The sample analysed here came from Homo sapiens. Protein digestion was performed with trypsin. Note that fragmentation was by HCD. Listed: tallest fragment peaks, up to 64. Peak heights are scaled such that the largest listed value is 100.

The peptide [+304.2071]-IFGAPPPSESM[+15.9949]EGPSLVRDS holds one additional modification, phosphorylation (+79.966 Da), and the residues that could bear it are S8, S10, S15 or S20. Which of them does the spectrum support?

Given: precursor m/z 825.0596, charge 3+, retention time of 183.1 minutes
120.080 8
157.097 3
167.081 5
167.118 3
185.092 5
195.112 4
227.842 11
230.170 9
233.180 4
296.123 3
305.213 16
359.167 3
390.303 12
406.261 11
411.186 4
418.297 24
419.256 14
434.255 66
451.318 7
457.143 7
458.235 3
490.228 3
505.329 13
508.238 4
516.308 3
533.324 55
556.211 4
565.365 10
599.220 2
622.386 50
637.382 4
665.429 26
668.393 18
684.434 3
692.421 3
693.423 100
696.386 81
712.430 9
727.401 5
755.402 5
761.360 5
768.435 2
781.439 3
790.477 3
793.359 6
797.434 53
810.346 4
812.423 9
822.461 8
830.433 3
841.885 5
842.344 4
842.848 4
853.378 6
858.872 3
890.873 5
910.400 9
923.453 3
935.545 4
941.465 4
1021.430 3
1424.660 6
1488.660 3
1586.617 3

y3 at 457.143 and y4 at 556.211 can be explained by S20 but not by S15. Fits S20, not S10: y3 at 457.143, y7 at 853.378 and y8 at 910.400. The assignment to S20 agrees with y3 at 457.143, y7 at 853.378 and y8 at 910.400, while the assignment to S8 does not. With the modification at S20, the peptide reads [+304.2071]-IFGAPPPSESM[+15.9949]EGPSLVRDS[+79.9663].

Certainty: confident, 98%
Annotated peaks: 120.080 imm. F; 305.213 tag ion; 359.167 y3-98; 390.303 a1; 411.186 internal PPSE; 418.297 b1; 457.143 y3; 458.235 y4-98; 508.238 internal PPPSE; 556.211 y4; 565.365 b2; 622.386 b3; 665.429 a4; 693.423 b4; 755.402 y7-98; 790.477 b5; 793.359 y15-98^2+; 810.346 y15-64^2+; 812.423 y8-98; 841.885 y16-98^2+; 842.344 y15^2+; 842.848 y15^2+ isotope; 853.378 y7; 858.872 y16-64^2+; 890.873 y16^2+; 910.400 y8; 941.465 y9-98; 1021.430 y9-18; 1488.660 y14-98